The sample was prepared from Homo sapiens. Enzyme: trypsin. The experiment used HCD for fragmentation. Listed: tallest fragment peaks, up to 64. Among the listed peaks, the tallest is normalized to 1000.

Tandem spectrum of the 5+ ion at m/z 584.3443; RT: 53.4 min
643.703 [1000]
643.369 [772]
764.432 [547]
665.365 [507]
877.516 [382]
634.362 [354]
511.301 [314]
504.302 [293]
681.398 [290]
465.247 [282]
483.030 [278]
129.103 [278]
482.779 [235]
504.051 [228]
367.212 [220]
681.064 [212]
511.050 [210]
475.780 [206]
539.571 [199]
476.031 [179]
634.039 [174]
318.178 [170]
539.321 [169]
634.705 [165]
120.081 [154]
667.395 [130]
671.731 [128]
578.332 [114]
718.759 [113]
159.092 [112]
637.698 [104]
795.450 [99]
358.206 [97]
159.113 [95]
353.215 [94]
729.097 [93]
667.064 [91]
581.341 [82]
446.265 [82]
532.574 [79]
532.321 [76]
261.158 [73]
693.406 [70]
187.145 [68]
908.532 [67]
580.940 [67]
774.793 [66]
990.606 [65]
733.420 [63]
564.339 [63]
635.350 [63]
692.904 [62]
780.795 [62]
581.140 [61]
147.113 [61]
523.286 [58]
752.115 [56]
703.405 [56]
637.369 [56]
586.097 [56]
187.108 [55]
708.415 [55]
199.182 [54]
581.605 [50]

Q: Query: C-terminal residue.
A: Lysine, symbol K.

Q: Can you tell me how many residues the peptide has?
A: It contains 26 residues.

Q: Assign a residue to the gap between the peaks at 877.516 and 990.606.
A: Gap: 113.090 | Match: leucine or isoleucine (L/I) | Residue mass: 113.084

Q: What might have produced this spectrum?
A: WRYKVSVTLSGKKVTGHILVSLFGNK
Match confidence: 0.99

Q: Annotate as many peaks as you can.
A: imm. F (120.081); y1-H2O (129.103); y1 (147.113); imm. W (159.092); int VS-CO (159.113); int VS (187.108); y2 (261.158); y3 (318.178); b5-H2O++ (358.206); b5++ (367.212); y4 (465.247); y10++ (564.339); y5 (578.332); parent-NH3^5 (580.940); parent-NH3^5 iso1 (581.140); parent-NH3^5 iso2 (581.341); y12-H2O++ (634.362); y12++ (643.369); y6 (665.365); y19+++ (667.064); y19+++ iso1 (667.395); b18+++ (681.064); b18+++ iso1 (681.398); y13++ (692.904); y13++ iso1 (693.406); b12++ (703.405); b19+++ (718.759); y21+++ (729.097); b5 (733.420); y7 (764.432); b21+++ (780.795); y8 (877.516); y9 (990.606)

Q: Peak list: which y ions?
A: y1, y2, y3, y4, y5, y6, y7, y8, y9, y10, y12, y13, y19 and y21.

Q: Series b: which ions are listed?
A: b5, b12, b18, b19 and b21.

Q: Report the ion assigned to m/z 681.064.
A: The peak at m/z 681.064 is assigned to b18+++, which represents the first 18 residues (WRYKVSVTLSGKKVTGHI), charge 3+.